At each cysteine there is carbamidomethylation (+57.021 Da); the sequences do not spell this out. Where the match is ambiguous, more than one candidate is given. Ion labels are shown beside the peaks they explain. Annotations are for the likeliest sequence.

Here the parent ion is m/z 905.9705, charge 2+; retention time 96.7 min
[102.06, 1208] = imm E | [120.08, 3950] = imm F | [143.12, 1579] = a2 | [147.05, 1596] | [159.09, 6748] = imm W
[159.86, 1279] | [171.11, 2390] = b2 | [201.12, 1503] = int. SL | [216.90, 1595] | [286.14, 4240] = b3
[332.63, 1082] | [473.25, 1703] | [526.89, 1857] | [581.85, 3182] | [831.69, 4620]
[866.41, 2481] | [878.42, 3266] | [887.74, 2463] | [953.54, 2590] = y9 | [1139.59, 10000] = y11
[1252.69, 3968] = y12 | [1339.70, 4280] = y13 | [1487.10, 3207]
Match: VADWSLGEAFAFGSLLK
Estimated probability: 90%
Other possibilities: n/a
PTMs: none
Elemental formula: C86H127N19O24
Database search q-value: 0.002
Order taken from the database: V1-A2, G7-E8, A9-K17

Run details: The sample analysed here came from Drosophila melanogaster. The sample: strain: w1118; material: sperm from seminal vesicles; time: 7 days old; medium: cornmeal medium. Peptides were produced with trypsin as the protease. Spectrometer: Q Exactive.